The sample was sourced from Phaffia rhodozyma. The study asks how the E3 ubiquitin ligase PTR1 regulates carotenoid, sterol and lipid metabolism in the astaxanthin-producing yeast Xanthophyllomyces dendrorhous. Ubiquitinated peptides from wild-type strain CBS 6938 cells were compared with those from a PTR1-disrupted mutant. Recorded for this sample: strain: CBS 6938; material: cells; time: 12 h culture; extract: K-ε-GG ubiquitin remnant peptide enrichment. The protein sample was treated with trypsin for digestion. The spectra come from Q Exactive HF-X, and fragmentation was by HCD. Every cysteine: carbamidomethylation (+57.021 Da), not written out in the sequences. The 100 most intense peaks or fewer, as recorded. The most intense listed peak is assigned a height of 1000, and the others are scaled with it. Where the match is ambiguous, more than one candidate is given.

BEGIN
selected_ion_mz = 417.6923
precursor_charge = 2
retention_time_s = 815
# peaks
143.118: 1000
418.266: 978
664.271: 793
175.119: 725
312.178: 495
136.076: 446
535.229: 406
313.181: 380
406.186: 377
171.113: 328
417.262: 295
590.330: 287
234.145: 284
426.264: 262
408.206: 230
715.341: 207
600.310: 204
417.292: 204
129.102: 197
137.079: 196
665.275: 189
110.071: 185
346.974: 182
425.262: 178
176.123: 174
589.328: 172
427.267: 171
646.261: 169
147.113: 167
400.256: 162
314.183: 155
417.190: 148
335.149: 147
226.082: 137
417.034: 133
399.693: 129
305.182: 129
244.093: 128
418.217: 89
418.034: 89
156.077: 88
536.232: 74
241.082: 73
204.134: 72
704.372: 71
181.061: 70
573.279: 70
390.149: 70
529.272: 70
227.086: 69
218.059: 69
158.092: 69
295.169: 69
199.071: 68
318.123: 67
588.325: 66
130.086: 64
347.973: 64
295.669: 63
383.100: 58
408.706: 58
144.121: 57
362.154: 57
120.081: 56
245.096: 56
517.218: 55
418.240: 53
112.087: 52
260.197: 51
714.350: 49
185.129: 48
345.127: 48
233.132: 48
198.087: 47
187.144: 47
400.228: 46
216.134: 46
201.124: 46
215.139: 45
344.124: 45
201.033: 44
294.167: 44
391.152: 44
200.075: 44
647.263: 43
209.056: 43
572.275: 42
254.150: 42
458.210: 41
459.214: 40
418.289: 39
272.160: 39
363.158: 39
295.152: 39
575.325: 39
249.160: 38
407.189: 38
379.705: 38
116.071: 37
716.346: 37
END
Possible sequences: {"GLEEACR": "almost certain"}
Modifications: only the fixed ones; Formula: C32H55N11O13S; Precursor mass error: -0.1 ppm; Measured neutral mass: 833.370 Da; Order taken from the database: G1-L2
Annotation: 143.118: a2 | 664.271: y5 | 175.119: y1 | 535.229: y4 | 406.186: y3 | 171.113: b2 | 665.275: y5 13C | 176.123: y1 13C | 646.261: y5-H2O | 335.149: y2 | 536.232: y4 13C | 158.092: y1-NH3 | 318.123: y2-NH3 | 144.121: a2 13C | 517.218: y4-H2O | 112.087: immonium R-NH3 | 647.263: y5-H2O 13C | 272.160: a3 | 407.189: y3 13C